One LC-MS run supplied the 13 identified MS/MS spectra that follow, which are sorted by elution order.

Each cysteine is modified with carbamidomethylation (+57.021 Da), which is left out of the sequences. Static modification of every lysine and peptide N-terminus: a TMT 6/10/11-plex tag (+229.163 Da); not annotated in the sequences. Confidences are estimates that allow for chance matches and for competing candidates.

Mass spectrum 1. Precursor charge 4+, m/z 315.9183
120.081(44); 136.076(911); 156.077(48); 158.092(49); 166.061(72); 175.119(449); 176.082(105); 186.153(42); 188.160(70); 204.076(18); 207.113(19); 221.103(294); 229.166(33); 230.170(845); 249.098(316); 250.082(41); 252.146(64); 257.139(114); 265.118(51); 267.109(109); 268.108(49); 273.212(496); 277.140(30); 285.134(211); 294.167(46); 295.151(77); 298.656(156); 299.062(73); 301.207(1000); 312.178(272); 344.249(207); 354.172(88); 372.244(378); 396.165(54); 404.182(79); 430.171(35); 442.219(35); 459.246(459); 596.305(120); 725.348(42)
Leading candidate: AAYEHFHR isolated at M+1
Certainty: 99%
Fragment annotation: 120.08 F immonium | 136.08 Y immonium | 158.09 y1-NH3 | 175.12 y1 | 230.17 cleaved tag | 249.10 int EH-H2O | 257.14 int HF-CO | 267.11 int EH | 273.21 a1 | 285.13 int HF | 294.17 y2-H2O | 295.15 y2-NH3 | 298.66 y4++ | 301.21 b1 | 312.18 y2 | 344.25 a2 | 354.17 y5-H2O++ | 372.24 b2 | 430.17 int YEH | 442.22 y3-NH3 | 459.25 y3 | 596.31 y4 | 725.35 y5

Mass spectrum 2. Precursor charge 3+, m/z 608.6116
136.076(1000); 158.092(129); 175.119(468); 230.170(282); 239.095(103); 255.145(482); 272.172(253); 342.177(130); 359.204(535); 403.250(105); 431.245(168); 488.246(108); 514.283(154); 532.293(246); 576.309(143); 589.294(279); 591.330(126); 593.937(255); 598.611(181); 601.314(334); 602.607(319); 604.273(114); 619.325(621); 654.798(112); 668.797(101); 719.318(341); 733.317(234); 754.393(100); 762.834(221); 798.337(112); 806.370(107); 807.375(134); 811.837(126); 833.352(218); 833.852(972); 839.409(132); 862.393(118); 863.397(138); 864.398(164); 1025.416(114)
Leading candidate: GGSTSYGTGSETESPR + a sodium ion in place of a proton (+21.982 Da) (site open)
Certainty: 90%
Fragment annotation: 136.08 Y immonium | 158.09 y1-NH3 | 175.12 y1 | 230.17 cleaved tag | 255.15 y2-NH3 | 272.17 y2 | 342.18 y3-NH3 | 359.20 y3 | 403.25 a3 | 431.25 b3 | 488.25 y4 | 514.28 b4-H2O | 532.29 b4 | 589.29 y5 | 591.33 a5 | 601.31 b5-H2O | 602.61 p-H2O+++ | 619.33 b5 | 839.41 b7 | 1025.42 y10-NH3

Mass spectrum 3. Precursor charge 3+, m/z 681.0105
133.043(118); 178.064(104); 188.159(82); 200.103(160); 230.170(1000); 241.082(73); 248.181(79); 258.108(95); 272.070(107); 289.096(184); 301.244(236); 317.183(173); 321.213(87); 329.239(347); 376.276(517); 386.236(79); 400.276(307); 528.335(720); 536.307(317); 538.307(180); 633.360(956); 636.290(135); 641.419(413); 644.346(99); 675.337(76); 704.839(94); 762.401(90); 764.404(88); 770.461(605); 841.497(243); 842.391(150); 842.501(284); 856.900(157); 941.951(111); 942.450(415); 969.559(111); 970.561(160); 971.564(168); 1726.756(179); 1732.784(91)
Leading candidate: VAQLEAQCQEPCK plus a sodium ion in place of a proton (+21.982 Da), site not determined
Certainty: 90%
Fragment annotation: 133.04 C(cam) immonium | 200.10 int AQ | 230.17 cleaved tag | 289.10 int QC | 301.24 a1 | 317.18 y3++ | 329.24 b1 | 376.28 y1 | 400.28 b2 | 528.34 b3 | 536.31 y2 | 633.36 y3 | 636.29 y8++ | 641.42 b4 | 675.34 p-NH3+++ | 770.46 b5 | 841.50 b6 | 856.90 y12++ | 969.56 b7

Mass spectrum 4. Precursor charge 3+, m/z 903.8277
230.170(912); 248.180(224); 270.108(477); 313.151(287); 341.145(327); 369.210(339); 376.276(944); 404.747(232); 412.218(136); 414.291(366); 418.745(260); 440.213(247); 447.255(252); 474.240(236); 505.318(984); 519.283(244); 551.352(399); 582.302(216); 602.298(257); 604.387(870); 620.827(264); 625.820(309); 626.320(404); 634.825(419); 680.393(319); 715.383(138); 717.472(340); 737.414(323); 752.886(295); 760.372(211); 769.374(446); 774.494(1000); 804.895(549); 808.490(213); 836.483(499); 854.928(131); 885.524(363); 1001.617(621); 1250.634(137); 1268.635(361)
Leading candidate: ALHEGVGSGSGSPDGAVVQGLVEK isolated at M+1
Certainty: 99%
Fragment annotation: 230.17 cleaved tag | 270.11 int PDG | 341.15 int PDGA | 369.21 b5++ | 376.28 y1 | 414.29 b2 | 418.75 b6++ | 440.21 int PDGAV | 447.26 b7++ | 505.32 y2 | 519.28 b9++ | 551.35 b3 | 582.30 b11-H2O++ | 604.39 y3 | 625.82 b12-H2O++ | 626.32 b12-H2O++ isotope | 634.83 b12++ | 680.39 b4 | 717.47 y4 | 737.41 b5 | 760.37 b15-H2O++ | 769.37 b15++ | 774.49 y5 | 804.90 b16++ | 808.49 a6 | 836.48 b6 | 885.52 y6-NH3 | 1001.62 y7 | 1250.63 b12-H2O | 1268.64 b12

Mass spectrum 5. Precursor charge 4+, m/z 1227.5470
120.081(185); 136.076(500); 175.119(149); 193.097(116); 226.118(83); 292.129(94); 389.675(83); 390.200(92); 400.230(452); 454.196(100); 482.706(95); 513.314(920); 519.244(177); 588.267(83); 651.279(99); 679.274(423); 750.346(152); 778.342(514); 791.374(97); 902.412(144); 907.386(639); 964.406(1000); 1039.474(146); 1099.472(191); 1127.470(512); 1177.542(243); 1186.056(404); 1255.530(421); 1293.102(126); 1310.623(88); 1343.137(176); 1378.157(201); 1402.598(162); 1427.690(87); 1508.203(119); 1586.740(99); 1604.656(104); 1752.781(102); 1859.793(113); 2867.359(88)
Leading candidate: CECVEGYQFSDEGTCVAVVDQRPINYCETGLHNCDIPQR isolated at M+2
Certainty: 99%
Fragment annotation: 120.08 F immonium | 136.08 Y immonium | 175.12 y1 | 226.12 int PQ | 292.13 int YQ | 390.20 b1 | 400.23 y3 | 513.31 y4 | 519.24 b2 | 651.28 a3 | 679.27 b3 | 750.35 a4 | 778.34 b4 | 902.41 y7 | 907.39 b5 | 964.41 b6 | 1039.47 y8 | 1099.47 a7 | 1127.47 b7 | 1177.54 y19-NH3++ | 1186.06 y19++ | 1255.53 b8 | 1293.10 y21++ | 1310.62 y11 | 1378.16 y23++ | 1402.60 b9 | 1427.69 y24++ | 1586.74 y27++ | 1604.66 b11 | 1859.79 y15-NH3

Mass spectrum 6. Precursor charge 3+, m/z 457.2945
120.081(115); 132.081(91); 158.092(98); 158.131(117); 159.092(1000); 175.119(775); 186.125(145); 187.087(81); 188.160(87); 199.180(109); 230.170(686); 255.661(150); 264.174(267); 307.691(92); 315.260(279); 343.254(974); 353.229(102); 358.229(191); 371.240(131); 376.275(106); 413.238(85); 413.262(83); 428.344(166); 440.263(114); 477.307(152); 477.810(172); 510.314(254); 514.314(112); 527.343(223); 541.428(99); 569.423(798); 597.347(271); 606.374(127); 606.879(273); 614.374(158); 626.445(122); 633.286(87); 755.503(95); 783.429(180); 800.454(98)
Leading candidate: LIIWSPVRR isolated at M+1
Certainty: 99%
Fragment annotation: 158.09 y1-NH3 | 159.09 W immonium | 175.12 y1 | 230.17 cleaved tag | 255.66 y4-NH3++ | 264.17 y4++ | 307.69 y5++ | 315.26 a1 | 343.25 b1 | 353.23 int PVR | 413.26 y3-NH3 | 428.34 a2 | 440.26 int SPVR | 510.31 y4-NH3 | 527.34 y4 | 541.43 a3 | 569.42 b3 | 597.35 y5-NH3 | 614.37 y5 | 755.50 b4 | 783.43 y6-NH3 | 800.45 y6

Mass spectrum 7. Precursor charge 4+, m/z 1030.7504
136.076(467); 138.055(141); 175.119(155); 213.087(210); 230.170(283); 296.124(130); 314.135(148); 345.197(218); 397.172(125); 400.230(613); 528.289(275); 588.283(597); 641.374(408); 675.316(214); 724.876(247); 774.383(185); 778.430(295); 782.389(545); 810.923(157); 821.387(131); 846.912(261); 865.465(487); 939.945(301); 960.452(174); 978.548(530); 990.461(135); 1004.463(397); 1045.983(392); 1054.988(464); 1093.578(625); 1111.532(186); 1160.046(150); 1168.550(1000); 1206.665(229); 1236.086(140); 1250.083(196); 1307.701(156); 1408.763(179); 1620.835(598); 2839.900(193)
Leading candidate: DQDSVGEMKDEGEETLNYPDTTIDLSHLQPQR isolated at M+1
Certainty: 99%
Fragment annotation: 136.08 Y immonium | 175.12 y1 | 213.09 int PD | 230.17 cleaved tag | 296.12 int PDT-H2O | 314.14 int PDT | 345.20 b1 | 400.23 y3 | 528.29 y4 | 588.28 b3 | 641.37 y5 | 675.32 b4 | 724.88 b9++ | 774.38 b5 | 778.43 y6 | 782.39 b10++ | 810.92 y14++ | 846.91 b11++ | 865.47 y7 | 939.95 b13++ | 960.45 b7 | 978.55 y8 | 1004.46 b14++ | 1045.98 b15-H2O++ | 1054.99 b15++ | 1093.58 y9 | 1111.53 b16++ | 1160.05 b17-NH3++ | 1168.55 b17++ | 1206.67 y10 | 1250.08 b18++ | 1307.70 y11 | 1408.76 y12 | 1620.84 y14

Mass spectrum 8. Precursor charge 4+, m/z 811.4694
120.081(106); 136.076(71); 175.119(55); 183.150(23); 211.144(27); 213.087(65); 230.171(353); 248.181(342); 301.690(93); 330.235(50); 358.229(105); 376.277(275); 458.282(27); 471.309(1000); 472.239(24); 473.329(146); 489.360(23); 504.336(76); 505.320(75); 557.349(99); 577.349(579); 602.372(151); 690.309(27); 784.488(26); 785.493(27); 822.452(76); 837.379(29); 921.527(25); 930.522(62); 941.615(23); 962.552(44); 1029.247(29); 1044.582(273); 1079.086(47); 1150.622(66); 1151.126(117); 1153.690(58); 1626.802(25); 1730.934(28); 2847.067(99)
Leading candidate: QLTSYVGSVRPLVTELDPDAPIRQK isolated at M+2
Certainty: 90%
Fragment annotation: 136.08 Y immonium | 183.15 int PL-CO | 211.14 int PL | 213.09 int DP | 230.17 cleaved tag | 330.24 a1 | 358.23 b1 | 376.28 y1 | 471.31 b2 | 504.34 y2 | 577.35 y8++ | 822.45 b5 | 921.53 b6 | 930.52 b15++ | 941.62 y6 | 1044.58 b17++ | 1150.62 b19++ | 1151.13 b19++ isotope | 1153.69 y8

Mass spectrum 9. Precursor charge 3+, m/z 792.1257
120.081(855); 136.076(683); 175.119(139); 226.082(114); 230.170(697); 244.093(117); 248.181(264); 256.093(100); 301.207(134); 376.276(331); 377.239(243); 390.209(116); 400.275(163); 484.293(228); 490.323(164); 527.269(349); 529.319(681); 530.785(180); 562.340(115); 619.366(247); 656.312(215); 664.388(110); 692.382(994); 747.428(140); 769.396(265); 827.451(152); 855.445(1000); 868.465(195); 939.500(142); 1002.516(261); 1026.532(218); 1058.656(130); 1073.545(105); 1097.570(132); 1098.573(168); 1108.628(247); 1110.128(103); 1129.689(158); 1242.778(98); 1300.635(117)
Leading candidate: FLEQQNAALAAEVNRLK isolated at M+1
Certainty: 98%
Fragment annotation: 120.08 F immonium | 230.17 cleaved tag | 376.28 y1 | 377.24 b1 | 490.32 b2 | 619.37 b3 | 747.43 b4 | 1058.66 y7 | 1129.69 y8 | 1242.78 y9

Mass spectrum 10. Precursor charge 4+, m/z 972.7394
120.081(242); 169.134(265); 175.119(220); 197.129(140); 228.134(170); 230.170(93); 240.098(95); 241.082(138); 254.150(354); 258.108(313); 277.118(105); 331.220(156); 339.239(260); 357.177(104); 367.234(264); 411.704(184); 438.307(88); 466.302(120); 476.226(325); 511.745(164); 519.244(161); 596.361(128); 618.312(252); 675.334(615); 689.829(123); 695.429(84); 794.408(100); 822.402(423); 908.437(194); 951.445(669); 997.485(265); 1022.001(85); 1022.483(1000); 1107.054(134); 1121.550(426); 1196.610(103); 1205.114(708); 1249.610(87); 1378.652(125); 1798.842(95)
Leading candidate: ECVGFEAVQEVPVGLVQPASATLYDYYNPERR isolated at M+2
Certainty: 99%
Fragment annotation: 120.08 F immonium | 169.13 int VP-CO | 175.12 y1 | 197.13 int VP | 228.13 int VQ | 230.17 cleaved tag | 240.10 int QE-H2O | 254.15 int PVG | 258.11 int QE | 277.12 int FE | 331.22 y2 | 357.18 int VQE | 367.23 int PVGL | 466.30 int PVGLV | 519.24 b2 | 618.31 b3 | 675.33 b4 | 794.41 a5 | 822.40 b5 | 908.44 y15++ | 951.45 b6 | 997.49 y7 | 1022.00 y17++ | 1022.48 b7 | 1107.05 y19++ | 1121.55 b8 | 1196.61 y21-NH3++ | 1205.11 y21++ | 1249.61 b9 | 1378.65 b10 | 1798.84 y15-NH3

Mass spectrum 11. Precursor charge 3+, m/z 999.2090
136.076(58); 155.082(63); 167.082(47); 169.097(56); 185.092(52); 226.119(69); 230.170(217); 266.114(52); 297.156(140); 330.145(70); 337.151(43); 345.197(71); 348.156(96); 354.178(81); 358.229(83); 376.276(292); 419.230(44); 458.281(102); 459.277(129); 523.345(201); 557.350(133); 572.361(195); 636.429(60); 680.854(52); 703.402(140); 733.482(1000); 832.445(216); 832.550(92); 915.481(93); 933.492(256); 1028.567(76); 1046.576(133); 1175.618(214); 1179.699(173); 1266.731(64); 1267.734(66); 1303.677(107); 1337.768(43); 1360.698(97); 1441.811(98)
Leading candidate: QTIMETLEQGPAQASPSYVPLFK isolated at M+2
Certainty: 99%
Fragment annotation: 136.08 Y immonium | 155.08 int GP | 167.08 int SP-H2O | 169.10 int PA | 185.09 int SP | 226.12 int GPA | 230.17 cleaved tag | 297.16 int PAQ | 330.15 int PSY-H2O | 348.16 int PSY | 354.18 int QGPA | 358.23 b1 | 376.28 y1 | 459.28 b2 | 523.35 y2 | 572.36 b3 | 636.43 y3 | 703.40 b4 | 733.48 y4 | 832.45 b5 | 832.55 y5 | 915.48 b6-H2O | 933.49 b6 | 1028.57 b7-H2O | 1046.58 b7 | 1175.62 b8 | 1179.70 y8 | 1266.73 y9 | 1267.73 y9 isotope | 1303.68 b9 | 1337.77 y10 | 1360.70 b10

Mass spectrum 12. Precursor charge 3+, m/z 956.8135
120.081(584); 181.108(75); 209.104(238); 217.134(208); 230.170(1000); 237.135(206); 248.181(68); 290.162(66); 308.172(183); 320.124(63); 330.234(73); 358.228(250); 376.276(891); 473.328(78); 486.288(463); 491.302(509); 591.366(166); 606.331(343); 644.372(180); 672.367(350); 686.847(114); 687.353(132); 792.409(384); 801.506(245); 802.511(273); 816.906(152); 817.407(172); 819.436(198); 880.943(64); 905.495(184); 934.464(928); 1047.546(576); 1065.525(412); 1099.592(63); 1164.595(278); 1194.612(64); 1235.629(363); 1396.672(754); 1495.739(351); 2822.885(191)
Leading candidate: QQWFDLFSDVHAVCLWDDK isolated at M+1
Certainty: 99%
Fragment annotation: 120.08 F immonium | 181.11 int HA-CO | 209.10 int HA | 230.17 cleaved tag | 237.14 int VH | 308.17 int VHA | 330.23 a1 | 358.23 b1 | 376.28 y1 | 486.29 b2 | 491.30 y2 | 606.33 y3 | 644.37 a3 | 672.37 b3 | 686.85 y9++ | 687.35 y9++ isotope | 792.41 y4 | 816.91 b11++ | 817.41 b11++ isotope | 819.44 b4 | 905.50 y5 | 934.46 b5 | 1047.55 b6 | 1065.53 y6 | 1164.60 y7 | 1194.61 b7 | 1235.63 y8 | 1396.67 b9 | 1495.74 b10

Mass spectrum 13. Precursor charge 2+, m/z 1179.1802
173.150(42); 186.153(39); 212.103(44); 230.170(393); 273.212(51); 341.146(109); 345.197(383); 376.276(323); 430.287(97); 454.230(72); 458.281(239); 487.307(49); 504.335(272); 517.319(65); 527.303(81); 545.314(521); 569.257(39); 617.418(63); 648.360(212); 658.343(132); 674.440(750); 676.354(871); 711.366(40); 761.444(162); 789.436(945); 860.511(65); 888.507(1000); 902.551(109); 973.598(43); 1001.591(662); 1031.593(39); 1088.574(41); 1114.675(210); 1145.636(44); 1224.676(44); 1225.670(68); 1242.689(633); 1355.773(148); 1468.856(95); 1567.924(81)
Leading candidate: DLSMIVLLPNEIDGLQK isolated at M+1
Certainty: 99%
Fragment annotation: 212.10 int PN | 230.17 cleaved tag | 341.15 int PNE | 345.20 b1 | 376.28 y1 | 430.29 a2 | 454.23 int LPNE | 458.28 b2 | 487.31 y2-NH3 | 504.34 y2 | 517.32 a3 | 527.30 b3-H2O | 545.31 b3 | 569.26 int PNEID | 617.42 y3 | 648.36 a4 | 658.34 b4-H2O | 674.44 y4 | 676.35 b4 | 761.44 a5 | 789.44 b5 | 860.51 a6 | 888.51 b6 | 902.55 y6 | 973.60 a7 | 1001.59 b7 | 1031.59 y7 | 1114.68 b8 | 1145.64 y8 | 1224.68 y9-H2O | 1225.67 y9-NH3 | 1242.69 y9 | 1355.77 y10 | 1468.86 y11

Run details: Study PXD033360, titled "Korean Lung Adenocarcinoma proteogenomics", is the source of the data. Taxonomy: Homo sapiens. Conditions of this sample: material: lung tissue; clinical group: never-smoker lung adenocarcinoma without EGFR or ALK alteration; extract: tryptic peptides, high-pH reversed-phase fraction, global proteome; fraction: 10. The peptides result from digestion with trypsin. Fragmentation was carried out by HCD, with Q Exactive as the instrument.